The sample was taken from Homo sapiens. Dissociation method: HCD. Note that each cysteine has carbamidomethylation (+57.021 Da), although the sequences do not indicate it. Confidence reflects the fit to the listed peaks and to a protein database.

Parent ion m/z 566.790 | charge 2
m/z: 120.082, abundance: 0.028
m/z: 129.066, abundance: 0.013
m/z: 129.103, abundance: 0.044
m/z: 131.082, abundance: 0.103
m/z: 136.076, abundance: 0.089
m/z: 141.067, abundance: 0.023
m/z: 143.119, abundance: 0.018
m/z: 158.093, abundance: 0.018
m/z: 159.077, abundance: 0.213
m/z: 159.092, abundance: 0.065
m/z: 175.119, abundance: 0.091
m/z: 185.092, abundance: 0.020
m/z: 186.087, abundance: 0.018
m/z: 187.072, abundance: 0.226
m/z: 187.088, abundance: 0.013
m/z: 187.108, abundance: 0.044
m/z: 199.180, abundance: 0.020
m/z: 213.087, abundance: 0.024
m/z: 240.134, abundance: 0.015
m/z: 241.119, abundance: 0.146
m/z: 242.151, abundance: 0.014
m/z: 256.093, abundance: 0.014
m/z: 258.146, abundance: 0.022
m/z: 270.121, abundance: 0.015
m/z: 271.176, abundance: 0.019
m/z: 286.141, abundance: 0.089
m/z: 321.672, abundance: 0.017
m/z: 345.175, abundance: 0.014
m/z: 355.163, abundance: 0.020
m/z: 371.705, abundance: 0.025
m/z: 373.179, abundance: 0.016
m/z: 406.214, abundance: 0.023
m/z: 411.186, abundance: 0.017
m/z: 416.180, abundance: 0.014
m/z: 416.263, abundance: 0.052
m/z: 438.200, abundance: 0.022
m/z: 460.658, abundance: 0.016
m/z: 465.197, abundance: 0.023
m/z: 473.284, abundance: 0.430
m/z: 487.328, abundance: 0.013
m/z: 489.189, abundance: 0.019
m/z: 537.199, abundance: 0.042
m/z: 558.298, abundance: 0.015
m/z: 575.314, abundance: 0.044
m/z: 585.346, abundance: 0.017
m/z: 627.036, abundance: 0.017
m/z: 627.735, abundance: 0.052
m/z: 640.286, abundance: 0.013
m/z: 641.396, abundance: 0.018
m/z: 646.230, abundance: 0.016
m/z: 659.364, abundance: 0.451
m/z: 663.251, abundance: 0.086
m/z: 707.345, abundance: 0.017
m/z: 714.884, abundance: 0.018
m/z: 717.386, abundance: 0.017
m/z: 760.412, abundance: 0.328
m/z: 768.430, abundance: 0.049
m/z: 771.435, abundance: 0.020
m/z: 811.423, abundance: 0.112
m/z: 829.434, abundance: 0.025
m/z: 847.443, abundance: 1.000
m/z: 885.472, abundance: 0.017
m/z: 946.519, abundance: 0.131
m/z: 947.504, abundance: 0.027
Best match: N(+0.98)AVSTWGGALR
ID confidence: confident, 99%
Modifications: deamidation on N1; Chemical formula: C49H77N15O16; Theoretical neutral mass: 1131.5673 Da; Cleavages seen: 7 of 10; From protein: Mevalonate kinase (MVK, Q03426); Protein positions: 205-215; Residues the ladder does not order: N1-A2, G8-L10
Annotated peaks: {"int GA": 129.066, "y1-NH3": 158.093, "a2": 159.077, "Imm-W": 159.092, "y1": 175.119, "int GGA": 186.087, "b2": 187.072, "int VS": 187.108, "int GAL": 242.151, "a3": 258.146, "y2-NH3": 271.176, "b3": 286.141, "y6-NH3++": 321.672, "b4-H2O": 355.163, "y7-H2O++": 371.705, "y4": 416.263, "y5": 473.284, "y6": 659.364, "y7": 760.412, "y8-H2O": 829.434, "y8": 847.443, "y9": 946.519}